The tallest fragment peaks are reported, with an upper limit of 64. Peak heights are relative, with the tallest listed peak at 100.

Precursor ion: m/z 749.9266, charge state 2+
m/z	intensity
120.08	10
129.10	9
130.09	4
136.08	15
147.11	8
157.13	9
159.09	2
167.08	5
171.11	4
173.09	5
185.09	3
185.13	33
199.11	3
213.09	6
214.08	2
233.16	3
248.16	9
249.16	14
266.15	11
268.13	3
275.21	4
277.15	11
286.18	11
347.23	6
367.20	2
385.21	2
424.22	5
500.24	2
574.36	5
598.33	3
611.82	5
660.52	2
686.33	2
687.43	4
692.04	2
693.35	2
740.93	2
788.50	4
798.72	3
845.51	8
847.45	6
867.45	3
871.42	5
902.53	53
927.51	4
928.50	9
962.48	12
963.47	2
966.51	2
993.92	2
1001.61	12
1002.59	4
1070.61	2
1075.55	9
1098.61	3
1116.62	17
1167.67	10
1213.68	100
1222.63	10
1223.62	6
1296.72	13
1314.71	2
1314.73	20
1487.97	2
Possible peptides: {"LATPS[+27.9949]VGGTINIVTK": "fairly high, 90%"}
Modified residues: formylation on S5
Calculated mass: 1497.8403 Da
Mass error: -1.1 ppm
Matched intensity: 64%
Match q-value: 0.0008
Explained peaks:
129.10  y1-H2O
130.09  y1-NH3
147.11  y1
157.13  a2
171.11  int(TP-CO)
173.09  int(AT)
185.09  int(PS[+27.9949]-CO)
185.13  b2
199.11  int(TP)
213.09  int(PS[+27.9949])
248.16  y2
286.18  b3
347.23  y3
574.36  y5
598.33  y12-H2O++
687.43  y6
693.35  b8-H2O
740.93  parent-H2O++
845.51  y8
902.53  y9
1001.61  y10
1098.61  y11-H2O
1116.62  y11
1213.68  y12
1296.72  y13-H2O
1314.73  y13

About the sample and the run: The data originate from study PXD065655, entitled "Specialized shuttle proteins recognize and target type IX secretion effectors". Species sampled: Flavobacterium johnsoniae. Sample details: strain: CJ1827 (streptomycin-resistant derivative of ATCC 17061); material: cell lysate; medium: Casitone Yeast Extract (CYE); extract: anti-GFP co-immunoprecipitation after DSSO cross-linking. Peptides were produced with trypsin as the protease. MS used: Q Exactive Plus. Where isotope peaks gave a fragment's charge, it was converted to its singly charged m/z.